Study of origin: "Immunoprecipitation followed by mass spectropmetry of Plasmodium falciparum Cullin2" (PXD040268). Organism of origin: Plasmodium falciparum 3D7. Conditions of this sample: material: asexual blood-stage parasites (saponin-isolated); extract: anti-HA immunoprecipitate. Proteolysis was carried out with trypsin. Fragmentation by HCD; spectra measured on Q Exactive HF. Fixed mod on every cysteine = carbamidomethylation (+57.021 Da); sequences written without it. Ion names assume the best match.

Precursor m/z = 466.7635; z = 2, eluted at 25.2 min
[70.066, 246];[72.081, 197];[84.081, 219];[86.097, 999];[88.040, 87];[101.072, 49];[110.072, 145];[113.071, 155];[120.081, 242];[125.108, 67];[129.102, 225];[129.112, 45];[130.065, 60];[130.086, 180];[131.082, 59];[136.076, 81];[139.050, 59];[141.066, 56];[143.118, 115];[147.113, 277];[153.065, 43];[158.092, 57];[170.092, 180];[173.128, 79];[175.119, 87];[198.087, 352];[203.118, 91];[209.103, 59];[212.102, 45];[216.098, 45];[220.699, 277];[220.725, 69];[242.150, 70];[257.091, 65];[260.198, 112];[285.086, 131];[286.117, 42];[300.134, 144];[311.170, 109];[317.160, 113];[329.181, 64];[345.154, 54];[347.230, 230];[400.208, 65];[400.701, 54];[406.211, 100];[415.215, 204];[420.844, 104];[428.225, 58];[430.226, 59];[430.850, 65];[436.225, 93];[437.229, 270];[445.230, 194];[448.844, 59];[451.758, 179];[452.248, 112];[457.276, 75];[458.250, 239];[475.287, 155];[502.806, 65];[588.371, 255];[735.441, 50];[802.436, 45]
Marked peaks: [(147.113, "y1"), (260.198, "y2"), (347.230, "y3"), (475.287, "y4"), (588.371, "y5"), (735.441, "y6"), (141.066, "b1"), (198.087, "b2"), (345.154, "b3"), (129.102, "y1-18"), (130.086, "y1-17"), (457.276, "y4-18"), (113.071, "a1"), (170.092, "a2"), (317.160, "a3"), (458.250, "parent-17^2"), (216.098, "int(QS)"), (242.150, "int(IQ)"), (311.170, "int(IQS-18)"), (329.181, "int(IQS)"), (84.081, "imm. K-17"), (86.097, "imm. L/I"), (101.072, "imm. Q"), (120.081, "imm. F")]
Best hit: [+26.0157]-NGFIQSLK
Est. probability: 0.90
Modifications: an acetaldehyde adduct on the N-terminus | Share of listed intensity explained: 52% | Cleavages seen: 7 of 7 | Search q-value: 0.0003 | From protein: Immunoglobulin G-binding protein A (spa, P38507) | Organism: Staphylococcus aureus | Measured neutral mass: 931.512 Da